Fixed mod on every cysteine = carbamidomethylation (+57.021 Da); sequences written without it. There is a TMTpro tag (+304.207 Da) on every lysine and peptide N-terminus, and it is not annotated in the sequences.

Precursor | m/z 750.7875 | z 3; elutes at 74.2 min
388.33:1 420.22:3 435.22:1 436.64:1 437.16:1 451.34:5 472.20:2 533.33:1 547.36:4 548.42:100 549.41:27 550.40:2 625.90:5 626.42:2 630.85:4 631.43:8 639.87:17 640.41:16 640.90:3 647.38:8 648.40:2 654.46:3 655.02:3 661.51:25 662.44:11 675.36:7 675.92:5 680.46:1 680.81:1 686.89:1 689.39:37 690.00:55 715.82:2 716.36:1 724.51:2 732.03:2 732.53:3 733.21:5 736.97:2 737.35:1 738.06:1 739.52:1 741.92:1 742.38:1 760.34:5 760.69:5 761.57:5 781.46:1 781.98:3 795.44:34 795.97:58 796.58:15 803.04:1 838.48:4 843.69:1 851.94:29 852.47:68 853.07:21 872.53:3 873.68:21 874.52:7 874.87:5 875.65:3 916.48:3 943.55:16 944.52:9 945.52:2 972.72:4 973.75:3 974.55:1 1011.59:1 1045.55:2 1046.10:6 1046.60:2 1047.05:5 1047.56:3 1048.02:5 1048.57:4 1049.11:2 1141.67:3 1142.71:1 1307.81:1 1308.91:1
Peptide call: DINPQAPTHVLVIPK, probability 0.99
Modified residues: only the fixed ones; Chemical formula: C91[13C]14H174N22[15N]4O27; Cleavages seen: 11 of 14; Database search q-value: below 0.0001; Neutral mass: 2249.341 Da; Residues the ladder does not order: I2-N3, P4-Q5, P7-T8
Assigned peaks: b1 420.22, y1 451.34, y2 548.42, y2+i 549.41, b9-H2O^2 630.85, b9^2 639.87, b3 647.38, b3+i 648.40, y9^2 654.46, y3 661.51, y3+i 662.44, b10^2 689.39, y10^2 690.00, y4 760.69, b12^2 795.44, b13^2 852.47, b5 872.53, y5 873.68, y5+i 874.52, b6 943.55, b6+i 944.52, y6 972.72, b8 1141.67, b8+i 1142.71

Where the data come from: Sample origin: Streptomyces formicae. Experimental condition: material: whole-cell biomass; medium: SFM agar; time: 5 days growth. The enzyme used for digestion was trypsin. Fragmentation: CID; instrument: Orbitrap Eclipse. Fragments were measured at unit resolution, so match them within 0.5 m/z.